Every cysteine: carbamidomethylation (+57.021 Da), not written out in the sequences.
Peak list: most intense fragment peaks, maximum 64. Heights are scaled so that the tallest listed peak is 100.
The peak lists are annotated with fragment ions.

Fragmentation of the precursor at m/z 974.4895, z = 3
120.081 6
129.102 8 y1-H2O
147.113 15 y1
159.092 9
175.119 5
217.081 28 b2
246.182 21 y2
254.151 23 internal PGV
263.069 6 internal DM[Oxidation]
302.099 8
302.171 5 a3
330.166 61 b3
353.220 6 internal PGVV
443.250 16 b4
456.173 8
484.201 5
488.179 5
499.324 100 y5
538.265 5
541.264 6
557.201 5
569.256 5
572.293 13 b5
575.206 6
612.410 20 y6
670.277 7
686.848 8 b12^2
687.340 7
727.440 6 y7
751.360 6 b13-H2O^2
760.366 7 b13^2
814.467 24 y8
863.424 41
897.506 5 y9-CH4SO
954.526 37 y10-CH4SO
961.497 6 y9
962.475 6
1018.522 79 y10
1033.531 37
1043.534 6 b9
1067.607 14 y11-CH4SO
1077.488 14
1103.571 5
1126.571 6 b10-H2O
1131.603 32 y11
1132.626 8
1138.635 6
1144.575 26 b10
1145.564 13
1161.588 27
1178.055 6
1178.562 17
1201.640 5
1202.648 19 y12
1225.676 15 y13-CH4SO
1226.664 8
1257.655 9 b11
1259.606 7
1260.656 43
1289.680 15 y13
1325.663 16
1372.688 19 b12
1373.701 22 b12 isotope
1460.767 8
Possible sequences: {"TDLIEVDKETLDM[Oxidation]LSALGM[Oxidation]SDLPGVVK": "90%"}
Monoisotopic mass: 2920.4661 Da
Error: -6.6 ppm
Share of listed intensity explained: 66%
Bond coverage: 20 of 26
Measured neutral mass: 2920.447 Da

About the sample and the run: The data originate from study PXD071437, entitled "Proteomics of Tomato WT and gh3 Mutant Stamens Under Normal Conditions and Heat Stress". This one is from Solanum lycopersicum. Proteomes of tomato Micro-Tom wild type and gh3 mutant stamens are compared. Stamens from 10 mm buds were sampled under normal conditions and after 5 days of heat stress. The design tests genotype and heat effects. Sample details: strain: Micro-Tom; material: stamens from 10 mm floral buds. The digesting enzyme was trypsin. Spectra were acquired on Q Exactive.